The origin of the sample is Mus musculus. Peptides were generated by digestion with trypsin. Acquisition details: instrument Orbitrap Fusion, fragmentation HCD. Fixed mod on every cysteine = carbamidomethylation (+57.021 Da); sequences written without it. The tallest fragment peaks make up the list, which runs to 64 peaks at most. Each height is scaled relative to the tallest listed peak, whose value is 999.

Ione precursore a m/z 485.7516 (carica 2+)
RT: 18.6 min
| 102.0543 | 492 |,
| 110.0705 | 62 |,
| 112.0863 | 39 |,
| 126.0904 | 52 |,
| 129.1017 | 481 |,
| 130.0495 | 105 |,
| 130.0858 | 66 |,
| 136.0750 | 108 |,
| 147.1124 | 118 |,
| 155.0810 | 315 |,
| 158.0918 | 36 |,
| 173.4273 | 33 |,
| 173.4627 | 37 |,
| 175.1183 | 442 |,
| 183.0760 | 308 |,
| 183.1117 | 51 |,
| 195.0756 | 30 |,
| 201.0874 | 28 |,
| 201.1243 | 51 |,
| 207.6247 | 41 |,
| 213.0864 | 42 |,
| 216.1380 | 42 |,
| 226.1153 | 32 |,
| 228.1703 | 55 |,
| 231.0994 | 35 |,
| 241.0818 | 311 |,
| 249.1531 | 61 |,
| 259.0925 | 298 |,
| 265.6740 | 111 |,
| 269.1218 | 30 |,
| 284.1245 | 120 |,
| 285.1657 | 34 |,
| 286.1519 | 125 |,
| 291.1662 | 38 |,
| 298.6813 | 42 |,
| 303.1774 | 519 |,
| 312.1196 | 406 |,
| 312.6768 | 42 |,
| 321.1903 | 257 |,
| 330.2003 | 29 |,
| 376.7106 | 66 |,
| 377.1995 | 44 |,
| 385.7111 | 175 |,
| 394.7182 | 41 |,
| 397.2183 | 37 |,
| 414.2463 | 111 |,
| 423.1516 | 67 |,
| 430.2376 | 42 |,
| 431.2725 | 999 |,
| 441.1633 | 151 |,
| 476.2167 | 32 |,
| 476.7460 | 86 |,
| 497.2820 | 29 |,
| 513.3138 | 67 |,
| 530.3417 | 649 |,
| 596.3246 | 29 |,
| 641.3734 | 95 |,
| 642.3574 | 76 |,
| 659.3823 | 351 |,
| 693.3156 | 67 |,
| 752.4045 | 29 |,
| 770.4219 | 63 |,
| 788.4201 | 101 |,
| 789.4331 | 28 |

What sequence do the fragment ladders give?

Precursor (2+) at m/z 485.7516: neutral mass 969.489 Da.

y series read C-terminus first; origin at water plus a proton (19.018):
y1 175.1183: +156.1005 = R
y2 303.1774: +128.0591 = Q
y3 431.2725: +128.0951 = K
y4 530.3417: +99.0692 = V
y5 659.3823: +129.0406 = E
y6 788.4201: +129.0378 = E
From: last y ion; to: whole peptide (MH+); difference: 182.08 = a gap of unknown composition

b-ion ladder, read starting at the N-terminus, from a single proton (1.007):
b 183.0760: +182.0687 = a gap of unknown composition
b 312.1196: +129.0436 = E
b 441.1633: +129.0437 = E

These steps get as far as {182.0687}EEVKQR, leaving the gaps open.

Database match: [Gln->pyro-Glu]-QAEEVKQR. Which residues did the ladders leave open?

[Gln->pyro-Glu]-QA weighs 182.069, for the gap of 182.0687.
Calculated mass 969.488 Da; observed 969.489 Da.

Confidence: high
Peak labels: [(431.2725, "y3"), (530.3417, "y4"), (303.1774, "y2"), (102.0543, "imm E"), (175.1183, "y1"), (312.1196, "b3"), (659.3823, "y5"), (155.0810, "a2"), (241.0818, "EE-H2O internal"), (183.0760, "b2"), (259.0925, "EE internal"), (321.1903, "y5-H2O^2"), (385.7111, "y6-H2O^2"), (441.1633, "b4"), (286.1519, "y2-NH3"), (284.1245, "a3"), (414.2463, "y3-NH3"), (265.6740, "y4^2"), (788.4201, "y6"), (641.3734, "y5-H2O"), (476.7460, "prec-H2O^2"), (642.3574, "y5-NH3"), (423.1516, "b4-H2O"), (513.3138, "y4-NH3"), (770.4219, "y6-H2O"), (228.1703, "VK internal"), (430.2376, "y7^2"), (394.7182, "y6^2"), (112.0863, "imm R-NH3"), (158.0918, "y1-NH3"), (231.0994, "EE-CO internal"), (285.1657, "y2-H2O"), (330.2003, "y5^2"), (201.0874, "AE internal")]